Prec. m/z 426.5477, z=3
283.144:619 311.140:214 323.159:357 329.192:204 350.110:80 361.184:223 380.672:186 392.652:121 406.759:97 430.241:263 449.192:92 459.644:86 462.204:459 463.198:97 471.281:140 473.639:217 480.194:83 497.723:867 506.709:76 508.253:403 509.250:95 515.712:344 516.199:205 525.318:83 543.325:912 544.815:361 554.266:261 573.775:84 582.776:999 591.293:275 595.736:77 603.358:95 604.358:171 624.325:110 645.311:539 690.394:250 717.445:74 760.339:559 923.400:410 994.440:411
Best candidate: IGLAYDHFADR
Confidence in the match: very high
Formula: C58H84N16O17
Calculated mass: 1276.6200 Da
Mass error: +1.0 ppm
Intensity explained: 51%
Bond coverage: 8 of 10
From protein: Tetratricopeptide repeat protein (MXAN_4870, Q1D2U5)
Organism: Myxococcus xanthus
Precursor neutral mass: 1276.621 Da
Ions assigned: 323.159 (y5++); 361.184 (y3); 380.672 (y6++); 462.204 (y7++); 497.723 (y8++); 508.253 (y4); 554.266 (y9++); 573.775 (y10-H2O++); 582.776 (y10++); 645.311 (y5); 760.339 (y6); 923.400 (y7); 994.440 (y8)
Likely co-fragmented peptide: YFLTPGR (2+, m/z 427.23): 311.140 (b2); 329.192 (y3); 430.241 (y4); 543.325 (y5); 690.394 (y6)

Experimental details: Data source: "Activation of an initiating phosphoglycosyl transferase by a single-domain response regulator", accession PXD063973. Sample organism: Myxococcus xanthus DK 1622. Recorded for this sample: strain: DK1622 background; material: cells. Peptides were generated by digestion with trypsin. Mass spectrometer Orbitrap Exploris 480, fragmentation HCD.